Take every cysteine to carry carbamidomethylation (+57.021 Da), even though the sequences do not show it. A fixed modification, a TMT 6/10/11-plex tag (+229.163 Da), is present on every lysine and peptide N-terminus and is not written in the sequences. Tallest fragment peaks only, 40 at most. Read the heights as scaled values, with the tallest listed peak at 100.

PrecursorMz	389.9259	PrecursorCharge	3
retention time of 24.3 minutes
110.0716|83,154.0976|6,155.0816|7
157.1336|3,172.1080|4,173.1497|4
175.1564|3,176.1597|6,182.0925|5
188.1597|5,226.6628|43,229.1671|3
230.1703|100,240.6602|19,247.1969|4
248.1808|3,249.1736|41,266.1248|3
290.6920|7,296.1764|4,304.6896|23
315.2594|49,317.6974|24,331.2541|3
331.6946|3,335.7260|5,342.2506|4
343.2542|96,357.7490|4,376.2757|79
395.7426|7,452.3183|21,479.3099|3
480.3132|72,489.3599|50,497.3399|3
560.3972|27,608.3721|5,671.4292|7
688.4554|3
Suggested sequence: AHLGALK (0.80) or AHIGAIK (0.05)
The sequence fits with Ile and with Leu.
Peak annotations for the first candidate: {"imm H": 110.0716, "cleaved tag": 230.1703, "b_4(2+)": 304.6896, "y_1": 376.2757, "y_2": 489.3599, "y_3": 560.3972, "b_4": 608.3721}

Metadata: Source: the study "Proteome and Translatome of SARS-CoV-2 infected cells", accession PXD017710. Origin (species): Homo sapiens. Sample conditions: run type: fraction series; material: cells; fraction: 7. For digestion, trypsin was used. Mass spectrometer Q Exactive HF, fragmentation HCD.